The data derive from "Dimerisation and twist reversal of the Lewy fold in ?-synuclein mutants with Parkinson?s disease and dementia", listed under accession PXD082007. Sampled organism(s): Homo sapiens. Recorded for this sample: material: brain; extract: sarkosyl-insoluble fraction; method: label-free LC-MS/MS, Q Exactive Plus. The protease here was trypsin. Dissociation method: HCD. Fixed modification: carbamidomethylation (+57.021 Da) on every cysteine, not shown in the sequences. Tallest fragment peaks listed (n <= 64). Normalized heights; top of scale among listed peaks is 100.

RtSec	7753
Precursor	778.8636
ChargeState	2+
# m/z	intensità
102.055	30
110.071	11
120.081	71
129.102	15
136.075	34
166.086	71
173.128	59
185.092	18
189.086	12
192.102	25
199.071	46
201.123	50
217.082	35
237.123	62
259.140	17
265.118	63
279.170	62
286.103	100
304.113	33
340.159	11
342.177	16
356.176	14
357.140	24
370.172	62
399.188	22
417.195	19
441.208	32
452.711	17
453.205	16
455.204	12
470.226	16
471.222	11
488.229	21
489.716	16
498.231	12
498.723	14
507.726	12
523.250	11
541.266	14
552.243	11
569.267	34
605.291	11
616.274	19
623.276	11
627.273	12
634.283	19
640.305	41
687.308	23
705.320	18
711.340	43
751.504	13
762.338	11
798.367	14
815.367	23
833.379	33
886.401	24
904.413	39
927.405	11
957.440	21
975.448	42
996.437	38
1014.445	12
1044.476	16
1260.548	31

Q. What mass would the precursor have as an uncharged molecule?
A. A neutral mass of 1555.713 Da follows from (m/z − 1.00728) × 2.

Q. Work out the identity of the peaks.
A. y1 at 166.086, y2 at 279.170, b2 at 265.118, b6 at 634.283, b7 at 705.320, b8 at 762.338, b9 at 833.379, b10 at 904.413, b11 at 975.448, b6-18 at 616.274, b7-18 at 687.308, b9-18 at 815.367, b10-18 at 886.401, b11-18 at 957.440, b12-18 at 1044.476, b14-18 at 1260.548, a2 at 237.123, int(SES-18) at 286.103, int(SES) at 304.113, int(PSGQ) at 370.172, int(SESL) at 417.195, int(PSGQA) at 441.208, int(PSGQAG) at 498.231, imm E at 102.055, imm F at 120.081, imm Y at 136.075

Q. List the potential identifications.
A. YTPSGQAGAAASESLF, probability 98%